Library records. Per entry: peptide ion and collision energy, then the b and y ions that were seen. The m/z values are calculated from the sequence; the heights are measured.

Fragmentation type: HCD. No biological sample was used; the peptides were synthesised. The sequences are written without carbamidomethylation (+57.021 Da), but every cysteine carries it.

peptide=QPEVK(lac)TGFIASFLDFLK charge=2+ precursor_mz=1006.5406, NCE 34
147.113 (33) <y1>
226.119 (5) <b2>
260.197 (36) <y2>
355.161 (3) <b3>
407.265 (99) <y3>
454.230 (3) <b4>
522.292 (100) <y4>
689.356 (10) <b12++>

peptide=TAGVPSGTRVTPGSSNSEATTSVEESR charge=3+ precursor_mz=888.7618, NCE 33
173.092 (2) <b2>
175.119 (21) <y1>
262.151 (6) <y2>
513.267 (38) <b6>
570.288 (44) <b7>
598.276 (3) <y11++>
655.297 (90) <y12++>
671.336 (14) <b8>
678.349 (5) <b15++>
827.437 (8) <b9>
997.475 (6) <y19++>
1047.999 (60) <y20++>
1076.509 (100) <y21++>
1202.067 (14) <b25++>

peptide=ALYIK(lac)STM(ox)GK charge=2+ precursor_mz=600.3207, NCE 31
147.113 (9) <y1>
185.128 (66) <b2>
204.134 (20) <y2>
331.200 (1) <b5++>
348.192 (55) <b3>
351.170 (12) <y3>
370.186 (15) <y6++>
426.728 (18) <y7++>
452.217 (18) <y4>
461.276 (6) <b4>
508.260 (14) <y8++>
527.268 (1) <b9++>
539.249 (62) <y5>
661.392 (1) <b5>
739.365 (100) <y6>
748.424 (1) <b6>
849.472 (1) <b7>
852.450 (51) <y7>
1015.513 (42) <y8>
1128.597 (1) <y9>

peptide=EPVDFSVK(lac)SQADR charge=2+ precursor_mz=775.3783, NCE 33
175.119 (45) <y1>
227.103 (22) <b2>
290.146 (7) <y2>
361.183 (12) <y3>
441.198 (5) <b4>
489.242 (17) <y4>
576.274 (55) <y5>
776.390 (79) <y6>
875.458 (53) <y7>
962.490 (100) <y8>
1109.559 (39) <y9>
1224.585 (57) <y10>
1323.654 (22) <y11>

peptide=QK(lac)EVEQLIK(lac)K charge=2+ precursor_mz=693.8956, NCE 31
147.113 (43) <y1>
329.182 (31) <b2>
343.671 (1) <b5++>
347.229 (100) <y2>
351.231 (1) <y5++>
407.701 (2) <b6++>
458.225 (10) <b3>
460.313 (28) <y3>
464.243 (2) <b7++>
529.808 (2) <y8++>
557.293 (6) <b4>
573.397 (23) <y4>
629.866 (2) <y9++>
686.336 (3) <b5>
701.456 (17) <y5>
814.394 (5) <b6>
830.498 (44) <y6>
927.478 (5) <b7>
929.567 (29) <y7>
1058.609 (48) <y8>
1240.678 (1) <b9>
1258.725 (3) <y9>

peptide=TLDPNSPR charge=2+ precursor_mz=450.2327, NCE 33
175.119 (16) <y1>
215.139 (54) <b2>
272.172 (3) <y2>
330.166 (10) <b3>
570.299 (72) <y5>
685.326 (100) <y6>

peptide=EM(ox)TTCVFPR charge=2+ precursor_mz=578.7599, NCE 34
175.119 (93) <y1>
272.172 (100) <y2>
277.085 (23) <b2>
378.133 (5) <b3>
419.240 (90) <y3>
518.309 (59) <y4>

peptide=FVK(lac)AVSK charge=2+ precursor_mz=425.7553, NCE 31
147.113 (30) <y1>
234.145 (22) <y2>
247.144 (15) <b2>
302.687 (4) <y5++>
333.213 (19) <y3>
352.221 (13) <y6++>
352.703 (2) <b6++>
404.250 (29) <y4>
447.260 (9) <b3>
518.297 (3) <b4>
604.366 (100) <y5>
703.435 (25) <y6>

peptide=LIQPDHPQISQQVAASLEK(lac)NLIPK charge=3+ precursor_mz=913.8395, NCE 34
147.113 (7) <y1>
227.175 (6) <b2>
244.166 (18) <y2>
355.234 (6) <b3>
357.250 (4) <y3>
629.333 (2) <b11++>
693.362 (4) <b12++>
742.896 (2) <b13++>
913.535 (100) <y7>
929.484 (5) <b8>
1113.651 (3) <y9>
1129.600 (3) <b10>
1255.726 (9) <y11>
1257.659 (3) <b11>

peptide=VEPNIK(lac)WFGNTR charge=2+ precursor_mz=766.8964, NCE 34
175.119 (100) <y1>
229.118 (23) <b2>
326.171 (35) <b3>
390.210 (30) <y3>
447.231 (17) <y4>
594.299 (17) <y5>
780.379 (44) <y6>
980.495 (34) <y7>
1093.579 (12) <y8>
1207.622 (19) <y9>

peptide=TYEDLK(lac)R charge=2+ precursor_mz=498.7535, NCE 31
175.119 (15) <y1>
265.118 (25) <b2>
366.698 (1) <y5++>
375.235 (7) <y2>
394.161 (1) <b3>
448.230 (3) <y6++>
488.319 (20) <y3>
509.188 (1) <b4>
603.346 (37) <y4>
622.272 (1) <b5>
732.389 (100) <y5>
822.388 (1) <b6>
895.452 (10) <y6>

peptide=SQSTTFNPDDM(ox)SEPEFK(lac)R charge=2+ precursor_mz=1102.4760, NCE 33
175.119 (48) <y1>
216.098 (43) <b2>
522.303 (20) <y3>
719.811 (27) <y11++>
748.399 (100) <y5>
964.473 (24) <y7>
1438.615 (67) <y11>